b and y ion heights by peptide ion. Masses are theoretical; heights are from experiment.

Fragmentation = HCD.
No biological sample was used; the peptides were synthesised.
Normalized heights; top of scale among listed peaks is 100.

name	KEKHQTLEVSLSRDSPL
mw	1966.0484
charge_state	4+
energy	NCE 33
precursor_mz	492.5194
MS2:
132.102(13) y1
229.155(44) y2
258.145(4) b2
262.153(2) b4^2
316.187(1) y3
326.182(5) b5^2
332.182(3) b8^3
376.706(14) b6^2
386.240(7) b3
394.219(6) y7^2
433.248(37) b7^2
487.269(3) y9^2
497.769(100) b8^2
512.955(2) b13^3
523.299(4) b4
547.304(66) b9^2
551.297(30) b14^3
570.644(3) y15^3
580.308(86) b15^3
587.315(5) y5
590.820(34) b10^2
651.357(3) b5
674.347(54) y6
752.405(3) b6
787.431(16) y7
826.442(4) b14^2
865.489(3) b7
994.532(4) b8

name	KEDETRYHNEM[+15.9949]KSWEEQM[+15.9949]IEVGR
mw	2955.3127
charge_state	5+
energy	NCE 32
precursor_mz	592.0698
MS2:
166.108(1) y3^2
175.119(25) y1
187.090(3) b3^2
232.140(27) y2
258.145(2) b2
287.171(4) y5^2
331.209(73) y3
360.689(3) y6^2
373.172(5) b3
391.848(2) b9^3
434.862(3) b10^3
460.251(100) y4
461.717(1) b7^2
502.214(3) b4
530.246(9) b8^2
555.583(2) b13^3
573.336(61) y5
587.268(10) b9^2
617.609(3) b14^3
651.789(7) b10^2
660.623(6) b15^3
703.637(17) b16^3
720.371(12) y6
725.307(12) b11^2
746.324(10) b17^3
789.354(6) b12^2
1054.953(3) b16^2

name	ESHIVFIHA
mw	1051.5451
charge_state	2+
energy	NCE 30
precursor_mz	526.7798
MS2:
217.082(2) b2
227.114(100) y2
340.198(16) y3
354.141(53) b3
418.742(80) y7^2
462.259(26) y8^2
467.225(28) b4
482.256(24) b8^2
487.266(24) y4
566.293(20) b5
586.335(52) y5
699.419(34) y6
713.362(36) b6
826.446(24) b7
836.478(5) y7

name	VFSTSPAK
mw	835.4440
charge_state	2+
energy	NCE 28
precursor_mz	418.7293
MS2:
147.113(2) y1
218.150(1) y2
247.144(16) b2
315.203(21) y3
334.176(1) b3
369.195(3) y7^2
402.235(8) y4
503.282(7) y5
590.314(100) y6
737.383(32) y7

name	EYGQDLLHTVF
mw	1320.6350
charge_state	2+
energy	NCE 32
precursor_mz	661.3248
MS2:
166.086(100) y1
265.155(9) y2
293.113(19) b2
350.135(3) b3
503.261(49) y4
616.345(12) y5
729.429(5) y6
844.456(25) y7
956.447(12) b8
972.515(7) y8
1029.536(48) y9
1057.495(6) b9
1156.563(4) b10

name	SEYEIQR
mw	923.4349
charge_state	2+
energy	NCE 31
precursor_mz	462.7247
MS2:
175.119(15) y1
217.082(34) b2
303.178(8) y2
416.262(32) y3
545.304(43) y4
708.367(100) y5

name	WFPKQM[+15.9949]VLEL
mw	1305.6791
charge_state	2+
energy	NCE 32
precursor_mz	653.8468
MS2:
132.102(22) y1
261.145(38) y2
334.155(46) b2
374.229(5) y3
417.702(11) b6^2
467.236(14) b7^2
487.273(6) y8^2
748.391(6) y6
876.486(5) y7
933.465(22) b7
973.539(100) y8
1046.549(10) b8

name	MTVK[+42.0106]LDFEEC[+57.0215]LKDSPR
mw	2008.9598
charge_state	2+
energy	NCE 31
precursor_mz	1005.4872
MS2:
233.095(11) b2
272.172(9) y2
359.204(74) y3
474.231(15) y4
502.269(32) b4
602.326(8) y5
715.410(9) y6
839.909(40) y13^2
875.440(33) y7
889.443(44) y14^2
1004.483(38) y8
1133.526(40) y9
1280.594(56) y10
1395.621(100) y11
1508.705(80) y12

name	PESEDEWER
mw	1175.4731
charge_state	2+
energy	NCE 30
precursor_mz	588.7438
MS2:
175.119(10) y1
227.103(39) b2
304.162(3) y2
314.135(7) b3
443.177(3) b4
490.241(9) y3
558.204(4) b5
619.283(16) y4
687.247(1) b6
734.310(15) y5
863.353(11) y6
950.385(100) y7
1079.428(43) y8